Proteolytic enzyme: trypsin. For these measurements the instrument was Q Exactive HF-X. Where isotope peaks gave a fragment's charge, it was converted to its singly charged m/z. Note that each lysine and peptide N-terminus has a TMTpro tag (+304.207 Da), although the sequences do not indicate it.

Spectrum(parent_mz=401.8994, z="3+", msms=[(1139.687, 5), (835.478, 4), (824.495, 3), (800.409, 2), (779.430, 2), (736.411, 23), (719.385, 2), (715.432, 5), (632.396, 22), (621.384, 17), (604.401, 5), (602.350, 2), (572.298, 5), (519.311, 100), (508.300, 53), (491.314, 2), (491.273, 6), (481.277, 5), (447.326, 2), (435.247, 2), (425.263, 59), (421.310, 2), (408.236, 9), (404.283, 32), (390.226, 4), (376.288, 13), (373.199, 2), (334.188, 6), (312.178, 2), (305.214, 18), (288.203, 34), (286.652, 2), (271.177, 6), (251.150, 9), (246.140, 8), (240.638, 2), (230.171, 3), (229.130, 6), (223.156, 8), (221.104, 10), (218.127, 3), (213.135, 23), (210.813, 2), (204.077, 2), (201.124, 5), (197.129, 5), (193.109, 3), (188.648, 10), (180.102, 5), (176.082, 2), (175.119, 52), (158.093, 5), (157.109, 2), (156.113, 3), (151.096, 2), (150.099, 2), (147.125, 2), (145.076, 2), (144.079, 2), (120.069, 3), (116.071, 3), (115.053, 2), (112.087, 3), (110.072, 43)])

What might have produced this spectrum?
VDLM[Oxidation]HLR
ID confidence: firm, 99%

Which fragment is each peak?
[(110.072, "imm(H)"), (112.087, "imm(R-17)"), (157.109, "y1-18"), (158.093, "y1-17"), (175.119, "y1"), (213.135, "y3^2+"), (223.156, "int HL-28"), (251.150, "int HL"), (271.177, "y2-17"), (286.652, "y4^2+"), (288.203, "y2"), (305.214, "cleaved tag"), (376.288, "a1"), (404.283, "b1"), (408.236, "y3-17"), (425.263, "y3"), (491.314, "a2"), (508.300, "y4-64"), (519.311, "b2"), (572.298, "y4"), (602.350, "precursor^2+"), (604.401, "a3"), (621.384, "y5-64"), (632.396, "b3"), (715.432, "b4-64"), (736.411, "y6-64"), (779.430, "b4"), (800.409, "y6")]

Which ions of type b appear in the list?
b1, b2, b3 and b4.

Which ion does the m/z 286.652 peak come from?
The identity of the m/z 286.652 peak is y4^2+: the last 4 residues (MHLR), charge 2+.